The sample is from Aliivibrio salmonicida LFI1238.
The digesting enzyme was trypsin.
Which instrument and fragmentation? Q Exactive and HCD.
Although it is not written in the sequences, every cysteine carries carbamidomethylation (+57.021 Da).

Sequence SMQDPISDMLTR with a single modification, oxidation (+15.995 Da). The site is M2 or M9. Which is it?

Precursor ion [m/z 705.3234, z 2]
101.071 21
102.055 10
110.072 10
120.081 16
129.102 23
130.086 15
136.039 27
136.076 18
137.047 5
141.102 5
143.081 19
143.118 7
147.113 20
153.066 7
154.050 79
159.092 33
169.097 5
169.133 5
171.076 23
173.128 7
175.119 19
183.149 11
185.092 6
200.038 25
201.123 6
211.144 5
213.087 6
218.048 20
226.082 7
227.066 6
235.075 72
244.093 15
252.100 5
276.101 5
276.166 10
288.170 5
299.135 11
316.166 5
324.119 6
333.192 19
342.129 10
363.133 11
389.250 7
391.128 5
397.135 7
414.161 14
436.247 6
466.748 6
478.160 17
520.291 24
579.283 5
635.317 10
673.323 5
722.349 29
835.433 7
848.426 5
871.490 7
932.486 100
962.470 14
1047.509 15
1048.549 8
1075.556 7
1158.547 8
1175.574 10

Judged by b2 at 235.075, y6 at 722.349 and y8 at 932.486, the fit is to M2 and not to M9. Result: site M2, SM[+15.9949]QDPISDMLTR.

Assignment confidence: high
Explained peaks:
175.119  y1
276.166  y2
389.250  y3
520.291  y4
635.317  y5
722.349  y6
835.433  y7
932.486  y8
466.748  y8^2+
1047.509  y9
1175.574  y10
235.075  b2
363.133  b3
478.160  b4
1158.547  y10-17
579.283  y10-18^2+
171.076  b2-64
299.135  b3-64
414.161  b4-64
673.323  prec-64^2+
391.128  int M[+15.9949]QD
101.071  Q immonium